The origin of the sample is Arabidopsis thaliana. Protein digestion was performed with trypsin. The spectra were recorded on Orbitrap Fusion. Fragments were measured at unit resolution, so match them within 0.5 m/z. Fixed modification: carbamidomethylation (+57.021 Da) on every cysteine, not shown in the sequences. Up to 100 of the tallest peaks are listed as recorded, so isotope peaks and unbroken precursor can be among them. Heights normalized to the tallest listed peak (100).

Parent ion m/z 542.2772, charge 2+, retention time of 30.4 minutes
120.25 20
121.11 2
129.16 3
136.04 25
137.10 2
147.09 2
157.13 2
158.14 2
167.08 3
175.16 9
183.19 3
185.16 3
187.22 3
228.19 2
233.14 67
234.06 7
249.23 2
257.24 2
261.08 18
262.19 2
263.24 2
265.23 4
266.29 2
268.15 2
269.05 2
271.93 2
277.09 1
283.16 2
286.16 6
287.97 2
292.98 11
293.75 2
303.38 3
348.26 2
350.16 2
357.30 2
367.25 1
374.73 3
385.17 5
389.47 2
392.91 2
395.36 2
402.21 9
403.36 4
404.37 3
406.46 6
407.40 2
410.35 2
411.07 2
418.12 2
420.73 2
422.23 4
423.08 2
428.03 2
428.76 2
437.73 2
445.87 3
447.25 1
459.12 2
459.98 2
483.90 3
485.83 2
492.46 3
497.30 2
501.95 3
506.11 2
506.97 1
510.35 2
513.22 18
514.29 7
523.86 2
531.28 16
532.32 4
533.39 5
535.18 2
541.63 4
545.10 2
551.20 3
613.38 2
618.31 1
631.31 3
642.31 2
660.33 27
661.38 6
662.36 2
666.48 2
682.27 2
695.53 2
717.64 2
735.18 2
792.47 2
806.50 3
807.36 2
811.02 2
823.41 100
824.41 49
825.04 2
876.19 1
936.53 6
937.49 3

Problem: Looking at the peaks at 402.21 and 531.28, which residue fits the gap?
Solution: The residue matching the gap of 129.07 is glutamate (E), residue mass 129.04.

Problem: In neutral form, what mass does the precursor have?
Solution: With 1.00728 as the proton mass, (m/z − 1.00728) × 2 = 1082.540 Da.

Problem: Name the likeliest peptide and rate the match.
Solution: FIYEEVQR 99%

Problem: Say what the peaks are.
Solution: 823.41 y6, 233.14 a2, 824.41 y6 isotope, 660.33 y5, 136.04 Imm-Y, 513.22 y4-18, 261.08 b2, 531.28 y4, 175.16 y1, 402.21 y3, 286.16 y2-17, 936.53 y7, 661.38 y5 isotope, 385.17 y3-17, 532.32 y4 isotope, 937.49 y7 isotope, 535.18 b4-18